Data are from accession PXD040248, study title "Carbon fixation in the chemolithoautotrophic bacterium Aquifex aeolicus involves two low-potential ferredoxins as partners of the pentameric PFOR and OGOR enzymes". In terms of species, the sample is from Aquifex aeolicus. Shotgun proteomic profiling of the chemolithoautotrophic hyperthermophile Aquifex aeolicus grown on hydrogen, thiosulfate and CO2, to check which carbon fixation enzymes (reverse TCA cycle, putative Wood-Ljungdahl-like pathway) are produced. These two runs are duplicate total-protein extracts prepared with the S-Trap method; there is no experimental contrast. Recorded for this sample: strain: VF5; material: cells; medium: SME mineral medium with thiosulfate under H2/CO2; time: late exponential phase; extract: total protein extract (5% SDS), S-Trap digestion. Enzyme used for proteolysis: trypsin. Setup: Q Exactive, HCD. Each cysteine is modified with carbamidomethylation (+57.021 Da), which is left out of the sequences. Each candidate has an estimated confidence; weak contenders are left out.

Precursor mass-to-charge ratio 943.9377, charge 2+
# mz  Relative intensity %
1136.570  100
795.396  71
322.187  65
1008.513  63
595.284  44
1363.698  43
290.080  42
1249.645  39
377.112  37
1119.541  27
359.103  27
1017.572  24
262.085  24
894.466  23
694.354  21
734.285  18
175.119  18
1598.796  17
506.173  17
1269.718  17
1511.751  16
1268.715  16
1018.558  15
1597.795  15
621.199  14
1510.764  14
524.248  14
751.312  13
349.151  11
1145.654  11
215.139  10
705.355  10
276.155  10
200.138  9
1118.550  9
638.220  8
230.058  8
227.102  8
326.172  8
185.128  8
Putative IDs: {"CESFNIQNVTVASDFR": "secure, 99%"}
Modifications: only the fixed ones | Precursor mass error: -1.1 ppm | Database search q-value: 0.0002 | Protein: Thiol peroxidase (tpx, O66780) | Neutral mass: 1885.861 Da | Specificity: one end was not made by the enzyme | Stretches of unproven order: C1-E2, S13-D14
What each peak is: [(1136.570, "y10"), (795.396, "y7"), (322.187, "y2"), (1008.513, "y9"), (595.284, "y5"), (1363.698, "y12"), (290.080, "b2"), (1249.645, "y11"), (377.112, "b3"), (1119.541, "y10-NH3"), (359.103, "b3-H2O"), (262.085, "a2"), (894.466, "y8"), (694.354, "y6"), (734.285, "b6-NH3"), (175.119, "y1"), (1598.796, "y14 M+1"), (506.173, "b4-H2O"), (1597.795, "y14"), (621.199, "b5-NH3"), (1510.764, "y13"), (524.248, "y4"), (751.312, "b6"), (349.151, "internal SFN"), (1118.550, "y10-H2O"), (638.220, "b5")]